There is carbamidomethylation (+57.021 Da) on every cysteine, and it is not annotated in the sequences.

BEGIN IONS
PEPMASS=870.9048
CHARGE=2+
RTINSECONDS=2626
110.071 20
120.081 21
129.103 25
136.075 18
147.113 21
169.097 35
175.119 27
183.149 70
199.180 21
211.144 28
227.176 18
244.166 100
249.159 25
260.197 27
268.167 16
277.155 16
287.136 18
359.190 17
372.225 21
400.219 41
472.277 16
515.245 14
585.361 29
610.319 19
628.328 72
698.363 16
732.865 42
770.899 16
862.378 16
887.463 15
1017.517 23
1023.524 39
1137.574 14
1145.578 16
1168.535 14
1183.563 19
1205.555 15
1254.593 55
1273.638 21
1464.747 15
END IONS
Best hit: LLTMNSDHMTFFQR 90%
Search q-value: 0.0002
Source protein: glucuronosyltransferase (UGT1A6, A0AAA9T3U6)
Location: 217-230
Protein's organism: Bos taurus
Peak labels: 110.071 [Imm-H], 120.081 [Imm-F], 175.119 [y1], 199.180 [a2], 227.176 [b2], 698.363 [y5], 1168.535 [y9]

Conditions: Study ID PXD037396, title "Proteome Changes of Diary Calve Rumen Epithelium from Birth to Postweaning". Sample: Bos taurus. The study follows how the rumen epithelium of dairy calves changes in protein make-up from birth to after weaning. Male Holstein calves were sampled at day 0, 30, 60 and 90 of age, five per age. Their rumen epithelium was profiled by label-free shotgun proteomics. Digestion enzyme: trypsin. Fragmentation: HCD; instrument: Q Exactive HF.